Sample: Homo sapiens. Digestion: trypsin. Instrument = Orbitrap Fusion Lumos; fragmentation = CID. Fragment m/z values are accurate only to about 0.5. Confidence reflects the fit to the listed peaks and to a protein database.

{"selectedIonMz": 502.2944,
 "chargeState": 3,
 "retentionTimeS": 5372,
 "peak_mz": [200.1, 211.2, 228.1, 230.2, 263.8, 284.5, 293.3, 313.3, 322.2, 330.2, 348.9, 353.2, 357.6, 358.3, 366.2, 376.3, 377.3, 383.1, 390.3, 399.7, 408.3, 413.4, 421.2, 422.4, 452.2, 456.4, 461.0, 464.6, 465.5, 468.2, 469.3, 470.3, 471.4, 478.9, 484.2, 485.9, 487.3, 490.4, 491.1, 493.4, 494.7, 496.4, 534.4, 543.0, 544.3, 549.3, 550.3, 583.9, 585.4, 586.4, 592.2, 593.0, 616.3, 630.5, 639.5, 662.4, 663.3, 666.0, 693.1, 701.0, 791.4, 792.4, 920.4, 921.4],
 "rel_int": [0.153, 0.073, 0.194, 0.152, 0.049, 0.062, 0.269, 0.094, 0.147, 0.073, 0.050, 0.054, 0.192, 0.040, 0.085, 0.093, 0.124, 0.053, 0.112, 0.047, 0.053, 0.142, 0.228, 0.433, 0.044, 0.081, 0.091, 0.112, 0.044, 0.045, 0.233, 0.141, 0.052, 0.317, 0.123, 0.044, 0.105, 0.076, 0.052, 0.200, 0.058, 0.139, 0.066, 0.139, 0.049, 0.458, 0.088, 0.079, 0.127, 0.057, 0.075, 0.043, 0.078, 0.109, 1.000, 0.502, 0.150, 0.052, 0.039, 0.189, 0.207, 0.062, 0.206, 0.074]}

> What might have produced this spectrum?
NLK(tmt)EELQVFR (99%)

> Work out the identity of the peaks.
200.1 → a2
228.1 → b2
293.3 → b3²⁺
322.2 → y2
413.4 → b5-H2O²⁺
421.2 → y3
422.4 → b5²⁺
461.0 → y7²⁺
464.6 → y9³⁺
478.9 → b6²⁺
496.4 → precursor-H2O³⁺
543.0 → b7²⁺
549.3 → y4
550.3 → y4 13C
585.4 → b3
586.4 → b3 13C
592.2 → b8²⁺
630.5 → y8-H2O²⁺
639.5 → y8²⁺
662.4 → y5
663.3 → y5 13C
666.0 → b9²⁺
791.4 → y6
792.4 → y6 13C
920.4 → y7
921.4 → y7 13C